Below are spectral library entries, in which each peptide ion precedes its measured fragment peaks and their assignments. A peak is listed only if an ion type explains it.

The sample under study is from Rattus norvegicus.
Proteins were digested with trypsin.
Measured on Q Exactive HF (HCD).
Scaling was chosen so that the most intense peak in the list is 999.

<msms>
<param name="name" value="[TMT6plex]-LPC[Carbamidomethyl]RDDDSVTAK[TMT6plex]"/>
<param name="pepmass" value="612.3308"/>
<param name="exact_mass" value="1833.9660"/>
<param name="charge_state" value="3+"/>
<mz>230.171 315.259 343.253 376.277 436.239 447.313 493.752 548.362 551.265 606.331 606.658 647.430 734.462 746.865 849.486 964.504 1171.540</mz>
<intensity>870 324 687 422 111 309 519 582 999 119 134 162 818 470 239 95 85</intensity>
<ann>"whole tag" "a1" "b1" "y1" "b5++" "y2" "b6++" "y3" "b7++" "prec-H2O+++" "prec-NH3+++" "y4" "y5" "y11++" "y6" "y7" "b8-NH3"</ann>
</msms>
Confidence: 0.99

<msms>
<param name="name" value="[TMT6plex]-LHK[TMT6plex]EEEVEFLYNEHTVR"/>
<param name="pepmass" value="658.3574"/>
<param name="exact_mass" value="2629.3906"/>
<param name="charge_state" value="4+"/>
<mz>102.056 110.072 112.087 120.081 136.076 175.119 201.123 230.171 256.651 278.114 315.261 343.255 375.233 378.195 408.906 441.931 459.727 484.943 512.294 516.270 548.331 612.857 641.339 653.854 654.099 654.353 662.390 726.910 738.356 755.380 791.427 800.444 856.988 901.417 918.442 1031.531 1060.053 1160.601 1178.594</mz>
<intensity>117 369 39 485 495 307 44 300 82 52 45 114 131 61 174 67 114 253 230 49 72 371 181 40 79 76 275 999 54 447 44 693 243 89 449 102 55 81 88</intensity>
<ann>"immonium E" "immonium H" "immonium R-NH3" "immonium F" "immonium Y" "y1" "TV internal" "whole tag" "y4++" "YN internal" "a1" "b1" "y3" "y6++" "b6+++" "b7+++" "y7++" "b8+++" "y4" "y8++" "b5++" "b6++" "y5" "prec-H2O++++" "prec-NH3++++" "prec-NH3++++ isotope" "b7++" "b8++" "y6-NH3" "y6" "b9-H2O++" "b9++" "b10++" "y7-NH3" "y7" "y8" "b13++" "y9-H2O" "y9"</ann>
</msms>
Confidence: 0.99

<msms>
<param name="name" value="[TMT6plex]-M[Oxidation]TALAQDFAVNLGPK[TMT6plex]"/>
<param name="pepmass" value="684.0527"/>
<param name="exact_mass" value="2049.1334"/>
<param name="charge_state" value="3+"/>
<mz>101.072 104.053 120.081 230.171 315.131 376.276 473.329 530.351 549.292 643.443 662.376 733.412 742.438 757.481 856.543 861.466 912.501 976.498 1123.574</mz>
<intensity>103 57 911 999 154 837 556 800 112 162 360 278 104 234 61 78 92 392 58</intensity>
<ann>"immonium Q" "immonium M" "immonium F" "whole tag" "AQD internal" "y1" "y2" "y3" "b3" "y4" "b4" "b5" "y12-H2O++" "y5" "y6" "b6" "b7-CH4SO" "b7" "b8"</ann>
</msms>
Confidence: 0.99

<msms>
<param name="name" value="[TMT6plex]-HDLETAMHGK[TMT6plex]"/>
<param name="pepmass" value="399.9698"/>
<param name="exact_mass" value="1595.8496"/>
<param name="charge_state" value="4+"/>
<mz>102.056 104.053 110.072 145.097 173.092 184.119 230.171 241.632 269.108 284.124 285.682 298.175 302.134 339.235 351.202 362.696 367.229 376.276 386.723 404.214 413.220 433.298 437.245 439.734 482.257 492.761 501.769 558.308 570.356 595.337 701.400 724.384 807.415 878.458 896.470</mz>
<intensity>88 172 899 41 63 177 287 286 29 58 450 57 59 61 103 78 307 403 91 196 83 999 125 43 697 125 73 22 308 98 79 53 27 28 54</intensity>
<ann>"immonium E" "immonium M" "immonium H" "TA-CO internal" "TA internal" "b1++" "whole tag" "b2++" "MH internal" "ETA-H2O internal" "y3++" "b3++" "ETA internal" "a1" "y4++" "b4++" "b1" "y1" "y5++" "b5-H2O++" "b5++" "y2" "y6++" "b6-H2O++" "b2" "y7-H2O++" "y7++" "y8++" "y3" "b3" "y4" "b4" "b5-H2O" "b6-H2O" "b6"</ann>
</msms>
Confidence: 0.99

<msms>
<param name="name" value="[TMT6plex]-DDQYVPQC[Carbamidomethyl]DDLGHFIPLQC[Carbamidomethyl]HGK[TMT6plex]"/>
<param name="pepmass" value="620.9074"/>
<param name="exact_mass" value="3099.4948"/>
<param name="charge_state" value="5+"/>
<mz>101.072 110.072 120.081 133.044 136.076 183.150 198.124 211.145 226.119 230.171 285.681 339.203 342.157 345.200 365.696 376.276 421.218 429.728 433.298 460.225 501.178 534.796 560.289 570.357 588.284 591.335 616.206 664.873 676.002 676.335 723.351 730.389 733.402 751.039 751.352 761.909 822.426 850.415 858.452 1013.497 1068.586</mz>
<intensity>57 229 103 31 752 36 46 30 158 174 69 69 33 30 45 357 42 32 239 147 38 417 41 157 764 78 60 67 31 65 191 138 63 211 999 52 31 137 46 47 250</intensity>
<ann>"immonium Q" "immonium H" "immonium F" "immonium C(cam)" "immonium Y" "IP-CO internal" "PQ-CO internal" "IP internal" "PQ internal" "whole tag" "y3++" "PLQ internal" "GHF internal" "b1" "y4++" "y1" "y5-NH3++" "y5++" "y2" "b2" "PQC[Carbamidomethyl]D internal" "y7++" "a3" "y3" "b3" "y8++" "PQC[Carbamidomethyl]DD internal" "y9++" "y15+++" "y15+++ isotope" "a4" "y4" "y10++" "y17+++" "b4" "y11++" "a5" "b5" "y5" "y15++" "y7"</ann>
</msms>
Confidence: 0.99